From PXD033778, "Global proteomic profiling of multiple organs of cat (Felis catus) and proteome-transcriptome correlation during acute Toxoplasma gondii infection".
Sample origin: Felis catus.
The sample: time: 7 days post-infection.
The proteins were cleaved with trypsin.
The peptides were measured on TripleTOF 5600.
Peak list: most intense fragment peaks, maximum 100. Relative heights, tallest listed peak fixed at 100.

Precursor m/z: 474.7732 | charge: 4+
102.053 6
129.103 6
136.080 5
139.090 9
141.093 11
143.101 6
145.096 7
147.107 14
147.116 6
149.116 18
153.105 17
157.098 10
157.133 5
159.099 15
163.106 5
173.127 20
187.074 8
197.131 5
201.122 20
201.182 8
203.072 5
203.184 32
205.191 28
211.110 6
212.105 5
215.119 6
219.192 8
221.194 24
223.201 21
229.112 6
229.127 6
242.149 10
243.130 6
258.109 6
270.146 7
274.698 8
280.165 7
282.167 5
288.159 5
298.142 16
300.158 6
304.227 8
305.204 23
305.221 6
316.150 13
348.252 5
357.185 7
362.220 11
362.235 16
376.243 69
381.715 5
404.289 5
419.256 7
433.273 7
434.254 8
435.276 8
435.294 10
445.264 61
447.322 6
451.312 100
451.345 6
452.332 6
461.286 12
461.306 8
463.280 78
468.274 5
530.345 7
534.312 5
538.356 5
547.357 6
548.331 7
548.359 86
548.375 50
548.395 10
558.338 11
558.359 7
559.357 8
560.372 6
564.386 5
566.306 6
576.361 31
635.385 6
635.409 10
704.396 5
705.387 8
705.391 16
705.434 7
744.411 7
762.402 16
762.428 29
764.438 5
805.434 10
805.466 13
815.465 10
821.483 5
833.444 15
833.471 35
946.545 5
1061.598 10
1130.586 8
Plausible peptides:
1. [+304.2054]-ASLEGALDSLSPK[+304.2054], near certain, 99%
PTMs: an iTRAQ 8-plex tag on the N-terminus and an iTRAQ 8-plex tag on K13
Chemical formula: C69[13C]14H142N20[15N]2O27
Theoretical neutral mass: 1895.0825 Da
Matched intensity: 42%
Backbone bonds with an ion: 10 of 12
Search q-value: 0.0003
Protein match: LIM domain binding 3 (LDB3, A0ABI7WLY9)
Protein positions: 172-184
Species: Felis catus
Precursor neutral mass: 1895.064 Da
Stretches of unproven order: E4-G5, S9-L10
Fragment matches:
451.312 → y1
548.375 → y2
635.409 → y3
376.243 → b1
463.280 → b2
576.361 → b3
762.428 → b5
833.471 → b6
946.545 → b7
1061.598 → b8
445.264 → b2-H2O
558.359 → b3-H2O
744.411 → b5-H2O
815.465 → b6-H2O
1130.586 → b9-H2O
348.252 → a1
435.294 → a2
805.466 → a6
242.149 → int GAL
258.109 → int EGA
316.150 → int LDS
102.053 → E immonium